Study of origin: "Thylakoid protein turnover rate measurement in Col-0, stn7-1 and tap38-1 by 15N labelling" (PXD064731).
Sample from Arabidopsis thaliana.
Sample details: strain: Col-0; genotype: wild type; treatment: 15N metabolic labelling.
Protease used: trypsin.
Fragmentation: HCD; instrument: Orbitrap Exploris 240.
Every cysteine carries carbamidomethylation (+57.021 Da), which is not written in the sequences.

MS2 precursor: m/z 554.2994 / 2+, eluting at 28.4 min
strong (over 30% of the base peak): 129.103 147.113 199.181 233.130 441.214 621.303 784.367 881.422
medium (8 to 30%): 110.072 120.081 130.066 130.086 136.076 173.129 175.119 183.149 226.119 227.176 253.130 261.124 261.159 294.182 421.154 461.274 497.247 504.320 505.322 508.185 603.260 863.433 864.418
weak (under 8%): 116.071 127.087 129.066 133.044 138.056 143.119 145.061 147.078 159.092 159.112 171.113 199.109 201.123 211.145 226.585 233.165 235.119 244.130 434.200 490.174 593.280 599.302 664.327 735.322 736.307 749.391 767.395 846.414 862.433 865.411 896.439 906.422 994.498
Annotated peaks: 147.113 [y1], 261.159 [y2], 461.274 [y4], 621.303 [y5], 784.367 [y6], 881.422 [y7], 441.214 [y7^2], 994.498 [y8], 227.176 [b2], 129.103 [y1-18], 130.086 [y1-17], 244.130 [y2-17], 199.181 [a2], 173.129 [SI-28 internal], 183.149 [LP-28 internal], 201.123 [SI internal], 211.145 [LP internal], 233.130 [PY-28 internal], 261.124 [PY internal], 421.154 [PYC internal], 508.185 [PYCS internal], 133.044 [imm(C(cam))], 136.076 [imm(Y)]
Top candidate: ILPYCSINK
Confidence: firm
Modified residues: only the fixed ones
Cleavages seen: 7 of 8
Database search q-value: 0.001
Precursor neutral mass: 1106.584 Da
Stretches of unproven order: S6-I7